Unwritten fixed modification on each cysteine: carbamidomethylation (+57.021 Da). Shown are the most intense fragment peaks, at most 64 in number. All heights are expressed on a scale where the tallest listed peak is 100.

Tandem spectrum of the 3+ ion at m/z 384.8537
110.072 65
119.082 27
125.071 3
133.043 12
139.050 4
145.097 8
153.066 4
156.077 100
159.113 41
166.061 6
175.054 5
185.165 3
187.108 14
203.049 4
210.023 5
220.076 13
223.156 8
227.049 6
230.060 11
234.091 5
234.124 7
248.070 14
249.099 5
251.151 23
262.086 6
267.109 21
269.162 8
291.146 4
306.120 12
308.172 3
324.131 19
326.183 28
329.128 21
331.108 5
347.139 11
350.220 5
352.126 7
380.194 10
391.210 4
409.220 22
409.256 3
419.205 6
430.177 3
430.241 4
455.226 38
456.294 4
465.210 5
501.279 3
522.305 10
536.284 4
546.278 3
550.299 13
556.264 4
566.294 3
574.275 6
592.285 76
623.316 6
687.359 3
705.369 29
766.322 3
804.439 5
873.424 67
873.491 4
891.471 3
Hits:
- TCSVLHEGLH | 99%
Molecular formula: C48H77N15O16S; Precursor mass error: -0.1 ppm; Precursor neutral mass: 1151.539 Da; Cleavage: one end was not made by the enzyme
Peak annotations:
110.072 65 immonium H
119.082 27 none
125.071 3 none
133.043 12 immonium C(cam)
139.050 4 none
145.097 8 none
153.066 4 none
156.077 100 y1
159.113 41 int SV-CO
166.061 6 none
175.054 5 none
185.165 3 none
187.108 14 int SV
203.049 4 none
210.023 5 none
220.076 13 int CS-CO
223.156 8 none
227.049 6 none
230.060 11 int CS-H2O
234.091 5 a2
234.124 7 none
248.070 14 int CS
249.099 5 int HE-H2O
251.151 23 y2-H2O
262.086 6 b2
267.109 21 int HE
269.162 8 y2
291.146 4 none
306.120 12 int HEG-H2O
308.172 3 y3-H2O
324.131 19 int HEG
326.183 28 y3
329.128 21 int CSV-H2O
331.108 5 b3-H2O
347.139 11 int CSV
350.220 5 int VLH
352.126 7 none
380.194 10 int LHE
391.210 4 none
409.220 22 none
409.256 3 none
419.205 6 none
430.177 3 b4-H2O
430.241 4 none
455.226 38 y4
456.294 4 none
465.210 5 none
501.279 3 none
522.305 10 none
536.284 4 none
546.278 3 none
550.299 13 none
556.264 4 none
566.294 3 none
574.275 6 y5-H2O
592.285 76 y5
623.316 6 none
687.359 3 y6-H2O
705.369 29 y6
766.322 3 none
804.439 5 y7
873.424 67 none
873.491 4 none
891.471 3 y8

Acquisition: Biological source: Caenorhabditis elegans. Experimental condition: strain: syp-4::ha(ie29); gfp::cosa-1(meIs8); genotype: HA-tagged SYP-4, GFP-tagged COSA-1; material: meiotic nuclei from germline; time: young adult (48 hours after L1); medium: peptone-enriched nematode growth medium with E. coli OP50; treatment: bait: anti-HA antibody (SYP-4::HA); extract: anti-HA immunoprecipitation, in-gel digestion. Proteins were digested with chymotrypsin.